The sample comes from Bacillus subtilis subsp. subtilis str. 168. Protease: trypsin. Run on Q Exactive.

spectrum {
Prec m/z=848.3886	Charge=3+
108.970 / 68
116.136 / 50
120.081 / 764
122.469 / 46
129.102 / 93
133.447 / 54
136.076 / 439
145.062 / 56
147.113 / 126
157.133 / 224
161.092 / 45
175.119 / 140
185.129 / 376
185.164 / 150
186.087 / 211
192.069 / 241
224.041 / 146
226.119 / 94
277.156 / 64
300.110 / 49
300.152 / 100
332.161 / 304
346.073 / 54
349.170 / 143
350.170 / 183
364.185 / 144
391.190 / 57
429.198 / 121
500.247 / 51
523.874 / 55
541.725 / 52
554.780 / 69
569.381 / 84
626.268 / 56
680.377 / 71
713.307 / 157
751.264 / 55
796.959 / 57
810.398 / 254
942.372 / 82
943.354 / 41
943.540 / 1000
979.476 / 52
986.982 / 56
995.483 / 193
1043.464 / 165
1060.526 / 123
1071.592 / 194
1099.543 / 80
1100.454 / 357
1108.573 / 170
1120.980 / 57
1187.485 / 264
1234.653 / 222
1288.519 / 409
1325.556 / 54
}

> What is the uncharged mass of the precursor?
Evaluating 3 × (m/z − 1.00728) gives 2542.144 Da.

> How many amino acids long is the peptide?
The peptide is 24 residues long.

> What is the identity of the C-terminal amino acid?
Lysine, i.e. K.

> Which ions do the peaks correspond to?
147.113,y1
349.170,y3
626.268,y5
713.307,y6
942.372,y8
1100.454,y10
1187.485,y11
1288.519,y12
185.129,b2
429.198,b4
810.398,b8
995.483,b10
1108.573,b11
129.102,y1-H2O
541.725,y10-H2O^2
157.133,a2
145.062,SG internal
186.087,QG internal
226.119,PQ internal
120.081,Imm-F
136.076,Imm-Y

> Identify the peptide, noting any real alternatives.
IAEDPQGVANLFTSGTNDSNYSDK
Certainty: 99%

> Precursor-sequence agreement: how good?
Error -0.8 ppm vs. calculated m/z 848.3893.

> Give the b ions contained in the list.
b2, b4, b8, b10 and b11.